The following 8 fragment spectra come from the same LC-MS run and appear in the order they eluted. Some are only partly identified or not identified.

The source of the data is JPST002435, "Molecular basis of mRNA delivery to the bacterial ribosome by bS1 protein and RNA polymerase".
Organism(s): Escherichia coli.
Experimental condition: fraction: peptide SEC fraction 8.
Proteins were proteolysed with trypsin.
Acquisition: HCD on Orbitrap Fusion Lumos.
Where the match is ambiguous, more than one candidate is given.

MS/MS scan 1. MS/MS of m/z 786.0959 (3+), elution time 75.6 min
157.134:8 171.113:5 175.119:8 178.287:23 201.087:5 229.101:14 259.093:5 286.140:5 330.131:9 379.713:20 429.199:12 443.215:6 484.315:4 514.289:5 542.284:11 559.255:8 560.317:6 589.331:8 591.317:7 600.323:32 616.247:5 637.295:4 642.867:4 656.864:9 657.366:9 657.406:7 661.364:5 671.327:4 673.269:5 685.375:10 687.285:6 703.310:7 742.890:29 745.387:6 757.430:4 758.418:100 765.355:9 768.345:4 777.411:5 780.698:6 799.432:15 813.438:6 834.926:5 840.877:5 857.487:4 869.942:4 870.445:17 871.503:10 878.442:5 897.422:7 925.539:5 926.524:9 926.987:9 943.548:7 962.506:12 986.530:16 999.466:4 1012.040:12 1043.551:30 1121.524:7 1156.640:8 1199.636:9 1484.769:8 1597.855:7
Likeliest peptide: VRMVSGQVVSGVVDADGNILINL isolated at M+1
Match probability: 20%
Other candidates: VRMVSGQVVSGVVDADGNILIN(+0.98)L - 20%; VRMVSGQVVSGVVDADGN(+0.98)ILINL - 15%
Peak identities for the first candidate:
157.134 8 ?
171.113 5 ?
175.119 8 ?
178.287 23 ?
201.087 5 ?
229.101 14 ?
259.093 5 ?
286.140 5 ?
330.131 9 ?
379.713 20 ?
429.199 12 ?
443.215 6 ?
484.315 4 ?
514.289 5 ?
542.284 11 ?
559.255 8 ?
560.317 6 ?
589.331 8 ?
591.317 7 b_12-H2O²⁺
600.323 32 b_12²⁺
616.247 5 ?
637.295 4 ?
642.867 4 ?
656.864 9 ?
657.366 9 ?
657.406 7 ?
661.364 5 ?
671.327 4 ?
673.269 5 ?
685.375 10 ?
687.285 6 ?
703.310 7 ?
742.890 29 b_15²⁺
745.387 6 ?
757.430 4 ?
758.418 100 ?
765.355 9 ?
768.345 4 ?
777.411 5 ?
780.698 6 ?
799.432 15 ?
813.438 6 ?
834.926 5 ?
840.877 5 ?
857.487 4 ?
869.942 4 ?
870.445 17 ?
871.503 10 ?
878.442 5 ?
897.422 7 ?
925.539 5 ?
926.524 9 ?
926.987 9 ?
943.548 7 ?
962.506 12 ?
986.530 16 ?
999.466 4 ?
1012.040 12 ?
1043.551 30 b_10
1121.524 7 ?
1156.640 8 ?
1199.636 9 b_12
1484.769 8 b_15
1597.855 7 y_16

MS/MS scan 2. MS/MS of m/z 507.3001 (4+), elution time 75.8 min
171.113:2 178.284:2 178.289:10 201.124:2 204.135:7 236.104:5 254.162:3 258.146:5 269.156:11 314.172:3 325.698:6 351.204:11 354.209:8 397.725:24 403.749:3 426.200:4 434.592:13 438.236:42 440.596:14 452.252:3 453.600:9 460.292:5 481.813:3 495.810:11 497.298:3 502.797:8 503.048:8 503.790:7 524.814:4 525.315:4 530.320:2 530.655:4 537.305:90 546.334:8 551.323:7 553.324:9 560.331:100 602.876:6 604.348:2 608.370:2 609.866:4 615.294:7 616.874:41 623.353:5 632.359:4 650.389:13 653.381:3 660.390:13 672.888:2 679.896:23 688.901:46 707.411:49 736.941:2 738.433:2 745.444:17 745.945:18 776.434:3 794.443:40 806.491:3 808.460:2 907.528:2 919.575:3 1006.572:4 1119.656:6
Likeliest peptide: RPKE(+14.02)PAILAEISGIVSFGK
Match probability: 75%
Other candidates: RPK(+14.02)EPAILAEISGIVSFGK - 10%; R(+14.02)PKEPAILAEISGIVSFGK - 5%
Peak identities for the first candidate:
171.113 2 int(GI)
178.284 2 ?
178.289 10 ?
201.124 2 int(IS)
204.135 7 y_2
236.104 5 ?
254.162 3 b_2
258.146 5 int(ISG)
269.156 11 y_5²⁺
314.172 3 int(LAE)
325.698 6 y_6²⁺
351.204 11 y_3
354.209 8 y_7²⁺
397.725 24 y_8²⁺
403.749 3 b_7²⁺
426.200 4 ?
434.592 13 ?
438.236 42 y_4
440.596 14 b_12³⁺
452.252 3 ?
453.600 9 ?
460.292 5 b_8²⁺
481.813 3 ?
495.810 11 b_9²⁺
497.298 3 b_14³⁺
502.797 8 prec-H2O⁴⁺
503.048 8 prec-NH3⁴⁺
503.790 7 ?
524.814 4 ?
525.315 4 b_4
530.320 2 b_15³⁺
530.655 4 b_15³⁺ iso1
537.305 90 y_5
546.334 8 ?
551.323 7 b_10-H2O²⁺
553.324 9 ?
560.331 100 b_10²⁺
602.876 6 ?
604.348 2 ?
608.370 2 ?
609.866 4 ?
615.294 7 ?
616.874 41 b_11²⁺
623.353 5 ?
632.359 4 ?
650.389 13 y_6
653.381 3 ?
660.390 13 b_12²⁺
672.888 2 ?
679.896 23 b_13-H2O²⁺
688.901 46 b_13²⁺
707.411 49 y_7
736.941 2 ?
738.433 2 ?
745.444 17 b_14²⁺
745.945 18 b_14²⁺ iso1
776.434 3 y_8-H2O
794.443 40 y_8
806.491 3 b_7
808.460 2 ?
907.528 2 y_9
919.575 3 b_8
1006.572 4 ?
1119.656 6 b_10

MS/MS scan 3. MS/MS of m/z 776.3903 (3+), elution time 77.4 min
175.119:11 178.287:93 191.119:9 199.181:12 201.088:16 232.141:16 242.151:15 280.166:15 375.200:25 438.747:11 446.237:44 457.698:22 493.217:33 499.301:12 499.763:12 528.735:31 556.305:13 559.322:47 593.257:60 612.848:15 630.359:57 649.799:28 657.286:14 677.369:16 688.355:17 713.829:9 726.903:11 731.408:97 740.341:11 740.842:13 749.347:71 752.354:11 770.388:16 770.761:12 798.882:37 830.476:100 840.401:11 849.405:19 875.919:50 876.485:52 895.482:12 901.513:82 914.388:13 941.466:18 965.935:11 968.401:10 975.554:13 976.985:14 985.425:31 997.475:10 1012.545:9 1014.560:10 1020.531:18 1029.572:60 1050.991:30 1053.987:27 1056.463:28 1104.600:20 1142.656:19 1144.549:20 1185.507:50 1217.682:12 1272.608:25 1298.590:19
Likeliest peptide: QE(+14.02)QQEQEAAELQAVTAIAE(+14.02)GR
Match probability: 40%
Other candidates: QEQQE(+14.02)QEAAELQAVTAIAE(+14.02)GR - 40%
Peak identities for the first candidate:
175.119 11 y_1
178.287 93 ?
191.119 9 ?
199.181 12 ?
201.088 16 int(EA)
232.141 16 y_2
242.151 15 int(LQ)
280.166 15 y_5²⁺
375.200 25 y_3
438.747 11 ?
446.237 44 y_4
457.698 22 ?
493.217 33 ?
499.301 12 ?
499.763 12 ?
528.735 31 ?
556.305 13 ?
559.322 47 y_5
593.257 60 ?
612.848 15 ?
630.359 57 y_6
649.799 28 ?
657.286 14 b_5
677.369 16 ?
688.355 17 ?
713.829 9 ?
726.903 11 ?
731.408 97 y_7
740.341 11 ?
740.842 13 ?
749.347 71 ?
752.354 11 ?
770.388 16 prec-H2O³⁺
770.761 12 ?
798.882 37 ?
830.476 100 y_8
840.401 11 ?
849.405 19 ?
875.919 50 ?
876.485 52 ?
895.482 12 ?
901.513 82 y_9
914.388 13 b_7
941.466 18 ?
965.935 11 ?
968.401 10 b_8-NH3
975.554 13 ?
976.985 14 ?
985.425 31 b_8
997.475 10 ?
1012.545 9 y_10-NH3
1014.560 10 ?
1020.531 18 ?
1029.572 60 y_10
1050.991 30 ?
1053.987 27 ?
1056.463 28 b_9
1104.600 20 ?
1142.656 19 y_11
1144.549 20 ?
1185.507 50 b_10
1217.682 12 ?
1272.608 25 ?
1298.590 19 b_11

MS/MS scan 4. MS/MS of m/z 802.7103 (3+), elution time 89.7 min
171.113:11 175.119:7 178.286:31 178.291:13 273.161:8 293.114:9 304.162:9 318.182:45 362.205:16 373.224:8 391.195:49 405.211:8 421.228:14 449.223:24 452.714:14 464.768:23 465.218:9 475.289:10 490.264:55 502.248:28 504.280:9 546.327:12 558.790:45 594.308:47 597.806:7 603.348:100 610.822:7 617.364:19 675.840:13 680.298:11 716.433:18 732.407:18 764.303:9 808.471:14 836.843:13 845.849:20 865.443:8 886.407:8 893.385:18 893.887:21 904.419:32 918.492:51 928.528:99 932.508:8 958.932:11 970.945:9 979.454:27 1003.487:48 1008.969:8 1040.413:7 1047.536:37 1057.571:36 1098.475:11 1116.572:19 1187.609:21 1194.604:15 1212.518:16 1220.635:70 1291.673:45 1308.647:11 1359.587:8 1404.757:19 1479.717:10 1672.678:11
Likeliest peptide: VAFMPW(+31.99)NGYNFEDSILVSER
Match probability: 80%
Peak identities:
171.113 11 b_2
175.119 7 y_1
178.286 31 ?
178.291 13 ?
273.161 8 ?
293.114 9 ?
304.162 9 y_2
318.182 45 b_3
362.205 16 ?
373.224 8 ?
391.195 49 y_3
405.211 8 ?
421.228 14 a_4
449.223 24 b_4
452.714 14 ?
464.768 23 ?
465.218 9 ?
475.289 10 ?
490.264 55 y_4
502.248 28 ?
504.280 9 ?
546.327 12 ?
558.790 45 ?
594.308 47 ?
597.806 7 y_10²⁺
603.348 100 y_5
610.822 7 ?
617.364 19 ?
675.840 13 ?
680.298 11 ?
716.433 18 y_6
732.407 18 ?
764.303 9 int(PW(+31.99)NGYN)
808.471 14 ?
836.843 13 ?
845.849 20 ?
865.443 8 ?
886.407 8 ?
893.385 18 ?
893.887 21 ?
904.419 32 ?
918.492 51 y_8
928.528 99 ?
932.508 8 ?
958.932 11 ?
970.945 9 y_16-NH3²⁺
979.454 27 y_16²⁺
1003.487 48 ?
1008.969 8 ?
1040.413 7 ?
1047.536 37 y_9
1057.571 36 ?
1098.475 11 b_9
1116.572 19 ?
1187.609 21 ?
1194.604 15 y_10
1212.518 16 b_10
1220.635 70 ?
1291.673 45 ?
1308.647 11 y_11
1359.587 8 b_11
1404.757 19 ?
1479.717 10 ?
1672.678 11 b_14-H2O

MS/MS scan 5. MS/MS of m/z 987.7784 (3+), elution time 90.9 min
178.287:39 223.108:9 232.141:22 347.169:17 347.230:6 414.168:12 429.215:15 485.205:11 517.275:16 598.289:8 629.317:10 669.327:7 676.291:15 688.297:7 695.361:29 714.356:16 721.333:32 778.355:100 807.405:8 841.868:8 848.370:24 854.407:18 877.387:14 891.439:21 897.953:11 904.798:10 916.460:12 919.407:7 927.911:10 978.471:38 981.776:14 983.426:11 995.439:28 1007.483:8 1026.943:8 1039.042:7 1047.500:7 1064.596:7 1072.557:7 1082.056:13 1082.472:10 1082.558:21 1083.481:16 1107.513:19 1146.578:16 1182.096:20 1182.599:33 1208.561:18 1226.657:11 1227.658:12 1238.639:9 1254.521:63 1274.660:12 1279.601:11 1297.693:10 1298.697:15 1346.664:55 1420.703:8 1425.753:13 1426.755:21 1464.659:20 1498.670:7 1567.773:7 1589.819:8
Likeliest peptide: TPEYDELFSGDPIW(+31.99)ATESIGGM(+15.99)GLDGR
Match probability: 90%
Peak identities:
178.287 39 ?
223.108 9 ?
232.141 22 y_2
347.169 17 y_3
347.230 6 ?
414.168 12 ?
429.215 15 int(PIW(+31.99))
485.205 11 ?
517.275 16 y_5
598.289 8 ?
629.317 10 ?
669.327 7 ?
676.291 15 ?
688.297 7 ?
695.361 29 ?
714.356 16 y_8-CH4SO
721.333 32 y_7
778.355 100 y_8
807.405 8 ?
841.868 8 ?
848.370 24 b_7
854.407 18 y_16²⁺
877.387 14 ?
891.439 21 y_9
897.953 11 ?
904.798 10 ?
916.460 12 ?
919.407 7 ?
927.911 10 ?
978.471 38 y_10
981.776 14 prec-H2O³⁺
983.426 11 ?
995.439 28 b_8
1007.483 8 ?
1026.943 8 ?
1039.042 7 ?
1047.500 7 ?
1064.596 7 ?
1072.557 7 ?
1082.056 13 ?
1082.472 10 b_9
1082.558 21 ?
1083.481 16 ?
1107.513 19 y_11
1146.578 16 ?
1182.096 20 ?
1182.599 33 ?
1208.561 18 y_12
1226.657 11 ?
1227.658 12 ?
1238.639 9 ?
1254.521 63 b_11
1274.660 12 ?
1279.601 11 y_13
1297.693 10 ?
1298.697 15 ?
1346.664 55 ?
1420.703 8 ?
1425.753 13 ?
1426.755 21 ?
1464.659 20 b_13
1498.670 7 ?
1567.773 7 ?
1589.819 8 ?

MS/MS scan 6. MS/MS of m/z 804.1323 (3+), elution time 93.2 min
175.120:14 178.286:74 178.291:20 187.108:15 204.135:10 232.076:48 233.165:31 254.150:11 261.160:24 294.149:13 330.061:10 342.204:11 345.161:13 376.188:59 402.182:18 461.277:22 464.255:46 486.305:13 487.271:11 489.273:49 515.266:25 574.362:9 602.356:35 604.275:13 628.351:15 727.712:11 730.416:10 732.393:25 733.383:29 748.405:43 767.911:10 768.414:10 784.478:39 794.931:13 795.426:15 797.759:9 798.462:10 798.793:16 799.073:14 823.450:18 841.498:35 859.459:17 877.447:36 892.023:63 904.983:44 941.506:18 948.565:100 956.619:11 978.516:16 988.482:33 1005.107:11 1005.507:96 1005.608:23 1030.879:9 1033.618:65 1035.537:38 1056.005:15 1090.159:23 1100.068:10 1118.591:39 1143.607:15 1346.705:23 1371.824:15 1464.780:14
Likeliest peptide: AC(+57.02)IGIITNPVNTTVAIAAE(+14.02)VLKK
Match probability: 30%
Peak identities:
175.120 14 ?
178.286 74 ?
178.291 20 ?
187.108 15 ?
204.135 10 ?
232.076 48 b_2
233.165 31 ?
254.150 11 ?
261.160 24 ?
294.149 13 ?
330.061 10 ?
342.204 11 ?
345.161 13 b_3
376.188 59 ?
402.182 18 b_4
461.277 22 ?
464.255 46 ?
486.305 13 ?
487.271 11 a_5
489.273 49 ?
515.266 25 b_5
574.362 9 ?
602.356 35 ?
604.275 13 ?
628.351 15 b_6
727.712 11 ?
730.416 10 ?
732.393 25 ?
733.383 29 ?
748.405 43 ?
767.911 10 ?
768.414 10 ?
784.478 39 y_15²⁺
794.931 13 ?
795.426 15 ?
797.759 9 ?
798.462 10 prec-NH3³⁺
798.793 16 prec-NH3³⁺ iso1
799.073 14 ?
823.450 18 ?
841.498 35 y_16²⁺
859.459 17 ?
877.447 36 ?
892.023 63 y_17²⁺
904.983 44 ?
941.506 18 ?
948.565 100 y_18²⁺
956.619 11 y_9
978.516 16 ?
988.482 33 ?
1005.107 11 y_19²⁺
1005.507 96 ?
1005.608 23 y_19²⁺ iso1
1030.879 9 ?
1033.618 65 y_20²⁺
1035.537 38 ?
1056.005 15 ?
1090.159 23 y_21²⁺
1100.068 10 ?
1118.591 39 ?
1143.607 15 ?
1346.705 23 ?
1371.824 15 y_13
1464.780 14 ?

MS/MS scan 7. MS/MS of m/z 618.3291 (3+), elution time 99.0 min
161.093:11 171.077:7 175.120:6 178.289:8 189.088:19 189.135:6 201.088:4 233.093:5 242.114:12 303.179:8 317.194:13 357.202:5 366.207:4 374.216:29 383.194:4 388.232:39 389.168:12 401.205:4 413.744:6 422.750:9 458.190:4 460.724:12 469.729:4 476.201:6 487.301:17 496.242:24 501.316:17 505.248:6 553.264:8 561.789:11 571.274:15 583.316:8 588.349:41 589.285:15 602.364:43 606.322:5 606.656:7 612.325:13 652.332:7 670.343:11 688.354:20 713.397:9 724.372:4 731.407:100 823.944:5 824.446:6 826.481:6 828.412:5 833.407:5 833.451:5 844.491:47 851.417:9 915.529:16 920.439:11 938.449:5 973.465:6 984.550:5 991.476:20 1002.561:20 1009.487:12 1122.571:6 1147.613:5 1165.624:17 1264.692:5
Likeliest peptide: STAESIVYSALE(+14.02)TLAQR
Match probability: 80%
Other candidates: STAESIVYSALETLAQR(+14.02) - 10%
Peak identities for the first candidate:
161.093 11 a_2
171.077 7 b_2-H2O
175.120 6 y_1
178.289 8 ?
189.088 19 b_2
189.135 6 ?
201.088 4 int(AE)
233.093 5 ?
242.114 12 b_3-H2O
303.179 8 y_2
317.194 13 ?
357.202 5 y_6-H2O²⁺
366.207 4 y_6²⁺
374.216 29 y_3
383.194 4 ?
388.232 39 ?
389.168 12 b_4
401.205 4 int(AESI)
413.744 6 y_7-H2O²⁺
422.750 9 y_7²⁺
458.190 4 b_5-H2O
460.724 12 ?
469.729 4 ?
476.201 6 b_5
487.301 17 y_4
496.242 24 ?
501.316 17 ?
505.248 6 ?
553.264 8 ?
561.789 11 ?
571.274 15 b_6-H2O
583.316 8 y_10²⁺
588.349 41 y_5
589.285 15 b_6
602.364 43 ?
606.322 5 ?
606.656 7 ?
612.325 13 prec-H2O³⁺
652.332 7 ?
670.343 11 b_7-H2O
688.354 20 b_7
713.397 9 y_6-H2O
724.372 4 ?
731.407 100 y_6
823.944 5 y_15-H2O²⁺
824.446 6 y_15-H2O²⁺ iso1
826.481 6 y_7-H2O
828.412 5 ?
833.407 5 b_8-H2O
833.451 5 ?
844.491 47 y_7
851.417 9 b_8
915.529 16 y_8
920.439 11 b_9-H2O
938.449 5 b_9
973.465 6 ?
984.550 5 y_9-H2O
991.476 20 b_10-H2O
1002.561 20 y_9
1009.487 12 b_10
1122.571 6 b_11
1147.613 5 y_10-H2O
1165.624 17 y_10
1264.692 5 y_11

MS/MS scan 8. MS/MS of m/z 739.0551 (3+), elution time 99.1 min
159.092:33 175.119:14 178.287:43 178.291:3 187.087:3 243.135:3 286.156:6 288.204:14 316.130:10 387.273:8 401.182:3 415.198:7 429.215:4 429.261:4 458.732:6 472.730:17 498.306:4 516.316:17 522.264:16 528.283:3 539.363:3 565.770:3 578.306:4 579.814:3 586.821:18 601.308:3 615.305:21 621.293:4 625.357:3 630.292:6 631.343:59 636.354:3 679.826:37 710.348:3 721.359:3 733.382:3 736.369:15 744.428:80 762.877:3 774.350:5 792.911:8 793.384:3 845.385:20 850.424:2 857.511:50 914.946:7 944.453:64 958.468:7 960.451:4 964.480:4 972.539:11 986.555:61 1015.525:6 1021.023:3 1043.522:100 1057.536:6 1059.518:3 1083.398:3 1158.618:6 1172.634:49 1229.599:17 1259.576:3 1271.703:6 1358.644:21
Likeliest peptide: none found